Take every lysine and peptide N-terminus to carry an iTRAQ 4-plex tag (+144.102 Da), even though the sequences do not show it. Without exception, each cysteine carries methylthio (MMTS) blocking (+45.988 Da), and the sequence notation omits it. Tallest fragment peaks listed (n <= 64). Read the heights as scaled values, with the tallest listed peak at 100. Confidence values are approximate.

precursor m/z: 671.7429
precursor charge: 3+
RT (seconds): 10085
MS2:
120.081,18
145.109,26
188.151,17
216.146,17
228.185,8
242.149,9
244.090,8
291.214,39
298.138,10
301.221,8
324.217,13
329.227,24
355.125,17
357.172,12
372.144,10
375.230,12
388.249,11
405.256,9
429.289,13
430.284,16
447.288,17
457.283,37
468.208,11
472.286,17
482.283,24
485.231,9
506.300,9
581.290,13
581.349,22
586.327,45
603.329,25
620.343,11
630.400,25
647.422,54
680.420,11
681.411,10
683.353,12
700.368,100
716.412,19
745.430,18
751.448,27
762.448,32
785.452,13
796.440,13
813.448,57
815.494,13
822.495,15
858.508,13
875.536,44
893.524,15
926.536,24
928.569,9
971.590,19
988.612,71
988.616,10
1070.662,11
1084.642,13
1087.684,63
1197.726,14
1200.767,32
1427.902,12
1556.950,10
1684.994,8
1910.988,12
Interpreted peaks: 291.214: y1; 647.422: y4; 324.217: y4(2+); 762.448: y5; 875.536: y6; 988.616: y7; 1087.684: y8; 1200.767: y9; 1427.902: y11; 1556.950: y12; 1684.994: y13; 216.146: b1; 329.227: b2; 457.283: b3; 586.327: b4; 700.368: b5; 813.448: b6; 926.536: b7; 430.284: y2-NH3; 630.400: y4-NH3; 745.430: y5-NH3; 858.508: y6-NH3; 971.590: y7-NH3; 1070.662: y8-NH3; 188.151: a1; 429.289: a3; 785.452: a6; 242.149: int. LQ; 244.090: int. EN; 357.172: int. ENL; 485.231: int. LQEN; 145.109: cleaved tag
Proposed peptide: ALQENLLVLIDSLRK (confident)
Modifications: only the fixed ones | Formula: C85[13C]6H161N23[15N]2O25 | Precursor error: -8.4 ppm | Bonds covered: 12 of 14 | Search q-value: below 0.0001 | From protein: Large ribosomal subunit protein uL1 (rplA, B5ELW9) | Residues: 184-198 | Protein's organism: Acidithiobacillus ferrooxidans | Measured neutral mass: 2012.207 Da

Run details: The specimen is from Acidithiobacillus ferrooxidans ATCC 53993. Conditions of this sample: strain: ATCC 53993; material: cells; itraq mix: control (114), adapted to 100 mM CdSO4 (115), 60 min shock in 75 mM CdSO4 (116). The digesting enzyme was trypsin. MS/MS acquired on TripleTOF 5600.